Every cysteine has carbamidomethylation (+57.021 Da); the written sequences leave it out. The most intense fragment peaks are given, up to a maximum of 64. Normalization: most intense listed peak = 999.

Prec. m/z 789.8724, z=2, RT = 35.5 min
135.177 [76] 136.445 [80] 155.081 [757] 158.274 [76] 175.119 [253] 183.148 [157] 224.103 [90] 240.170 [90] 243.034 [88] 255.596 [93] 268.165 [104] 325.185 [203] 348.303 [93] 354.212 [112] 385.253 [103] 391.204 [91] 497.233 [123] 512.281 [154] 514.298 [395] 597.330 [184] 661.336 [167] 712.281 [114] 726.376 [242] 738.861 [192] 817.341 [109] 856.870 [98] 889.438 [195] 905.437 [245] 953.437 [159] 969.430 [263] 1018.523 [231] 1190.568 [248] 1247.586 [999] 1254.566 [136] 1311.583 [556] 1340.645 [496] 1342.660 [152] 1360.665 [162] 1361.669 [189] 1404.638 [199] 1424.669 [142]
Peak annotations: 175.119 (y(1) +R) | 514.298 (y(4) +PLE) | 969.430 (y(7) +YEM[Dioxidation]) | 1254.566 (y(10) +GDL) | 1311.583 (y(11) +G) | 1424.669 (y(12) +I) | 155.081 (b(2) +GP) | 268.165 (b(3) +I) | 325.185 (b(4) +G) | 497.233 (b(6) +GD) | 1404.638 (b(13)) | 240.170 (a(3))
Putative IDs:
- GPIGGDLYEM[Dioxidation]PLER (0.85)
- anything else (0.15)
Chemical formula: C68H107N17O24S; Calculated mass: 1577.7396 Da; Error: -5.9 ppm; Protein: ATP synthase subunit alpha (atpA, A5FL34); Protein's organism: Flavobacterium johnsoniae; Precursor neutral mass: 1577.730 Da

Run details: Origin (species): Flavobacterium johnsoniae UW101. Experimental condition: strain: UW101; extract: SDS-PAGE gel bands, trypsin digest. Digest: trypsin. Acquisition was done on Orbitrap Fusion Lumos.